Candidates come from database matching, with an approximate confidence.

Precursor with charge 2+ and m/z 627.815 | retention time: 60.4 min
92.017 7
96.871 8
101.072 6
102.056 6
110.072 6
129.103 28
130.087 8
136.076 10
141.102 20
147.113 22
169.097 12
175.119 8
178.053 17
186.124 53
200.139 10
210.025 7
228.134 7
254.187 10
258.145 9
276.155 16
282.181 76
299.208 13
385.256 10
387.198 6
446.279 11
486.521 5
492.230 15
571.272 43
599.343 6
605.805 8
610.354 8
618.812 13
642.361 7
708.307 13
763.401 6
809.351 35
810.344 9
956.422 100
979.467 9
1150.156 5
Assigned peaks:
ion	m/z
y(8)	956.422
b(2)-17	282.181
y(9)^2	571.272
y(7)	809.351
y(1)-18	129.103
y(1)	147.113
y(2)	276.155
y(4)	492.230
y(6)	708.307
b(2)	299.208
parent-18^2	618.812
b(3)	446.279
y(2)-18	258.145
b(8)	979.467
y(1)-17	130.087
b(6)	763.401
imm. E	102.056
Best hit: LK(cam)FTTDSEEK
Conf.: moderate, 75%
Next best: none
Observed mass: 1253.615 Da

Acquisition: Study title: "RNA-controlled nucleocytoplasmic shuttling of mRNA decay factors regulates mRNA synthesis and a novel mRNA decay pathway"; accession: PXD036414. The material is from Saccharomyces cerevisiae. The digestion used trypsin. Spectra were acquired by HCD fragmentation; the instrument was Q Exactive.